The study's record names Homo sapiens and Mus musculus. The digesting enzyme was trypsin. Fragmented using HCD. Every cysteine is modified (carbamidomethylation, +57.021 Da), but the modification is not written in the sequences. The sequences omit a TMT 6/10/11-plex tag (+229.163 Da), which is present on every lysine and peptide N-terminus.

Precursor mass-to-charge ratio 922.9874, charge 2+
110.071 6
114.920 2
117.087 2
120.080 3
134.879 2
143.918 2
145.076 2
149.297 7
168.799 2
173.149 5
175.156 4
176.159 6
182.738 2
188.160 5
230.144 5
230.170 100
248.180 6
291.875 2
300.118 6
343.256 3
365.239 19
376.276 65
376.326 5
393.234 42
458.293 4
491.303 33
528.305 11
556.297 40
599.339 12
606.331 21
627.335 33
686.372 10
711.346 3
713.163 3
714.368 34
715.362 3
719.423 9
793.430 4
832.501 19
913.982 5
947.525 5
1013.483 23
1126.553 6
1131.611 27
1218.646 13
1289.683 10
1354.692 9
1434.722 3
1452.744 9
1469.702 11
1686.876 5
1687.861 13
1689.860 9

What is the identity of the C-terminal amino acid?
Lysine, written K.

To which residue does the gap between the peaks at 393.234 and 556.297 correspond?
The gap amounts to 163.063; the matching residue is tyrosine (Y) at residue mass 163.063.

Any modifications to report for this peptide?
No modifications to list.

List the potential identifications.
YYASPSDLLDDK, confident

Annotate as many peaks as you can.
tag ion (230.170) | internal PSD (300.118) | a1 (365.239) | y1 (376.276) | b1 (393.234) | y2 (491.303) | a2 (528.305) | b2 (556.297) | a3 (599.339) | y3 (606.331) | b3 (627.335) | a4 (686.372) | b4 (714.368) | y5 (832.501) | prec-18(2+) (913.982) | y6 (947.525) | b7 (1013.483) | b8 (1126.553) | y8 (1131.611) | y9 (1218.646) | y10 (1289.683) | y11-18 (1434.722) | y11 (1452.744) | b11 (1469.702)

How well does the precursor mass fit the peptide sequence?
The error is -0.4 ppm, given a calculated m/z of 922.9877.

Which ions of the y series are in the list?
y1, y2, y3, y5, y6, y8, y9, y10 and y11.

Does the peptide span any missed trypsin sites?
None were missed.

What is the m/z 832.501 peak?
Peak m/z 832.501 -> y5: the last 5 residues (LLDDK), charge 1+.